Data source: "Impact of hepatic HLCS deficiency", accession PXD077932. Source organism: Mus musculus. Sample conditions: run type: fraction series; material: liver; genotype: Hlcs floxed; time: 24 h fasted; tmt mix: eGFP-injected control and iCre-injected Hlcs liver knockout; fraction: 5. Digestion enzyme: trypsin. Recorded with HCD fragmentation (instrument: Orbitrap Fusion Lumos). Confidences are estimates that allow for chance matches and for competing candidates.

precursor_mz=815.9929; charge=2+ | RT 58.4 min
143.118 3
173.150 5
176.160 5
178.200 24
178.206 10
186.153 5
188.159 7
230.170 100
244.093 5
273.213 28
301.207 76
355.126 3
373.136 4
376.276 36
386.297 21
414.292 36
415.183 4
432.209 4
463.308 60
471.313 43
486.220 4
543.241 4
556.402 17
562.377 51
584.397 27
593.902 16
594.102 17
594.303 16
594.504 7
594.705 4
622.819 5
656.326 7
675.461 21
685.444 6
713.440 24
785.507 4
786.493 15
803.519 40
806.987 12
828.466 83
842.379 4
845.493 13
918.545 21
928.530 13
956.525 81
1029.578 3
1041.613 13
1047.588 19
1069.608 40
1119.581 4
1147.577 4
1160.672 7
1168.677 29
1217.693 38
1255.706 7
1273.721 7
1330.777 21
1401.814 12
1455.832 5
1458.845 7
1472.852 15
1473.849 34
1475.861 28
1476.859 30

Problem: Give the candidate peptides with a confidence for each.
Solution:
1. [+229.1629]-AIGLEDQIVSK[+229.1629] - 99%

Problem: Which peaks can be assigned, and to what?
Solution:
376.276 → y1
463.308 → y2
562.377 → y3
675.461 → y4
803.519 → y5
918.545 → y6
1047.588 → y7
1160.672 → y8
1217.693 → y9
1330.777 → y10
301.207 → b1
414.292 → b2
471.313 → b3
584.397 → b4
713.440 → b5
828.466 → b6
956.525 → b7
1069.608 → b8
1168.677 → b9
1255.706 → b10
785.507 → y5-H2O
786.493 → y5-NH3
1029.578 → y7-H2O
273.213 → a1
386.297 → a2
556.402 → a4
685.444 → a5
928.530 → a7
1041.613 → a8
806.987 → precursor-H2O(2+)
244.093 → internal DQ
355.126 → internal EDQ-H2O
373.136 → internal EDQ
415.183 → internal GLED
486.220 → internal LEDQ
230.170 → whole tag

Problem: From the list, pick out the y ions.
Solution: y1, y2, y3, y4, y5, y6, y7, y8, y9 and y10.

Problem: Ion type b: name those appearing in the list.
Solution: b1, b2, b3, b4, b5, b6, b7, b8, b9 and b10.

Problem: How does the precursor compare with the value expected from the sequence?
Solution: Expected m/z 815.9926; deviation +0.3 ppm.